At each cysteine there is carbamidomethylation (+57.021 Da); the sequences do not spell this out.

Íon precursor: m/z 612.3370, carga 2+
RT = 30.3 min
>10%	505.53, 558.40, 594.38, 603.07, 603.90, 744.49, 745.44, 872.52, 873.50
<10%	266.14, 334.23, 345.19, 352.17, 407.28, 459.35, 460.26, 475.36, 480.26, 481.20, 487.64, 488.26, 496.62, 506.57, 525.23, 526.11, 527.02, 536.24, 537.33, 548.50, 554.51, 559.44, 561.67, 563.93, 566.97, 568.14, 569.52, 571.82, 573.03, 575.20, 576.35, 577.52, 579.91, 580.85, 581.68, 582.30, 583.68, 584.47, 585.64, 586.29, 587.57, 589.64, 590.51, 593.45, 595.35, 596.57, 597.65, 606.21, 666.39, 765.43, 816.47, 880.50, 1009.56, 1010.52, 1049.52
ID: TLHQWVNGIR (0.99)
Modifications: none; Formula: C55H86N18O14; Calculated monoisotopic mass: 1222.6571 Da; Observed mass: 1222.659 Da
Explained peaks:
y8²⁺ 505.53
prec-H2O²⁺ 603.07
y6 744.49
y7 872.52
y5 558.40
b3 352.17
b6 765.43
b4 480.26
b5 666.39
y4 459.35
y3 345.19
y8 1009.56
b9 1049.52
b3-H2O 334.23
b4 M+1 481.20

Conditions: The sample: run type: standard; material: synthetic tryptic peptide pool. Instrument used: Orbitrap Fusion ETD. Fragmentation used: CID. Fragment tolerance: 0.5 m/z. Sample: chemically synthesised peptides.